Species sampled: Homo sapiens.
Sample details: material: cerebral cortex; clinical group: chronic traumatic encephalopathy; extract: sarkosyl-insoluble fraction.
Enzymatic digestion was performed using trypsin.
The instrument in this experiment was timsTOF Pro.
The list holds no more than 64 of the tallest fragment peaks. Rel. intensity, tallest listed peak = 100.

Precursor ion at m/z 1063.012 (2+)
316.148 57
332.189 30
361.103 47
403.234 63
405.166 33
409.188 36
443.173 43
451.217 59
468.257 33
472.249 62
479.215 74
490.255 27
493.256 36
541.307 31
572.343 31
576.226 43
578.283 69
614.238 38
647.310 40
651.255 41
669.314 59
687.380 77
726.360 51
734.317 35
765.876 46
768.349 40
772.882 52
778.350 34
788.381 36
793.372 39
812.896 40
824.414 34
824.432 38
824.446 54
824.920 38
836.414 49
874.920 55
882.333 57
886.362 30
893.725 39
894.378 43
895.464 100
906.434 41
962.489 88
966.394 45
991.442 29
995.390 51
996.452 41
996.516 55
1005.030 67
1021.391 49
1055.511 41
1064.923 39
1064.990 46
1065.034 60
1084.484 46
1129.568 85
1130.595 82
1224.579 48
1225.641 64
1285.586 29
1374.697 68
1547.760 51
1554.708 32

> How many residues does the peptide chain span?
Number of residues: 19.

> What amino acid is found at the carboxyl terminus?
Lysine, K.

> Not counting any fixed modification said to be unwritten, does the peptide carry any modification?
Yep: propionamide on C6.

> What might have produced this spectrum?
SDIYVC(pam)MISFAHNVAAQGK
Probability correct: 0.99

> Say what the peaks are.
y3 332.189, y4 403.234, y7 687.380, y8 824.432, y9 895.464, y11 1129.568, y14 1547.760, b3 316.148, b4 479.215, b5 578.283, b8 996.452, y12-NH3 1225.641, y14-NH3^2 765.876, b6-H2O 734.317, b13-NH3^2 768.349, a4 451.217

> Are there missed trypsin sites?
None.

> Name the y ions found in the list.
y3, y4, y7, y8, y9, y11 and y14.

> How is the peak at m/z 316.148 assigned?
m/z 316.148 is due to b3, that is, the first 3 residues (SDI), charge 1+.